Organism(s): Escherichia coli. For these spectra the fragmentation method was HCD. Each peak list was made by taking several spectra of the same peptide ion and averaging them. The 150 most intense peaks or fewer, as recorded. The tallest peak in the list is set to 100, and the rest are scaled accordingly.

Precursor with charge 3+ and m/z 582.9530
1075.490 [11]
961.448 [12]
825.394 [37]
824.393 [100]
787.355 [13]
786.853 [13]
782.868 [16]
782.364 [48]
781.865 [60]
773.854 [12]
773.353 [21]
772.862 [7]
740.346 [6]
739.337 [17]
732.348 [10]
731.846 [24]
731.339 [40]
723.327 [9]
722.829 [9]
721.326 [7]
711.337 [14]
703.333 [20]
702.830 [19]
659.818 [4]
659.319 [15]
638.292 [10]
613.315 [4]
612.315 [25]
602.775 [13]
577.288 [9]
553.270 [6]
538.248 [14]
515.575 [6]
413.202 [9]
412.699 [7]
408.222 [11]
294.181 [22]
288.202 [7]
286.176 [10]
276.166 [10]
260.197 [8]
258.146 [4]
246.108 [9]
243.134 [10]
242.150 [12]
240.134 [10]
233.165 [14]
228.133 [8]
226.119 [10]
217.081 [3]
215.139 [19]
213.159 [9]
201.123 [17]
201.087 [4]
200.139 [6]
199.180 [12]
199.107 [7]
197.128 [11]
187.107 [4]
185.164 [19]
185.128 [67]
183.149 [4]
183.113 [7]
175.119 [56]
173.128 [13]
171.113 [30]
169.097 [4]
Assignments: y2 +FK at 294.181; y3 +N at 408.222; y5 +GF at 612.315; y7 +PD at 824.393; y7++ at 412.699; y8 +H at 961.448; y9 +N at 1075.490; y9++ at 538.248; y10++ +E at 602.775; y11++ +L at 659.319; y12++ +S at 702.830; y13++ +G at 731.339; y14++ +T at 781.865; b2 +AL at 185.128; b3 +T at 286.176; y2-H2O at 276.166; y13-NH3++ at 722.829; y14-H2O++ at 772.862; y14-NH3++ at 773.353; internal SL-CO at 173.128; internal SL-H2O at 183.113; internal LT-H2O at 197.128; internal SL at 201.123; internal LT at 215.139; internal GSL-H2O at 240.134; internal LE at 243.134; internal TGS at 246.108; internal GSL at 258.146; y5 13C at 613.315; y11++ 13C at 659.818; y12++ 13C at 703.333; y13-NH3++ 13C at 723.327; y13++ 13C at 731.846; y13++ 13C2 at 732.348; y14-NH3++ 13C at 773.854; y14++ 13C at 782.364; y14++ 13C2 at 782.868; y7 13C at 825.394
Rank 1: ALTGSLENHPDGFNFK
How sure: 99%
PTMs: none
Formula: C78H115N21O25
Calculated monoisotopic mass: 1745.8373 Da
Species: Escherichia coli
Stretches of unproven order: A1-L2, P10-D11, G12-F13, F15-K16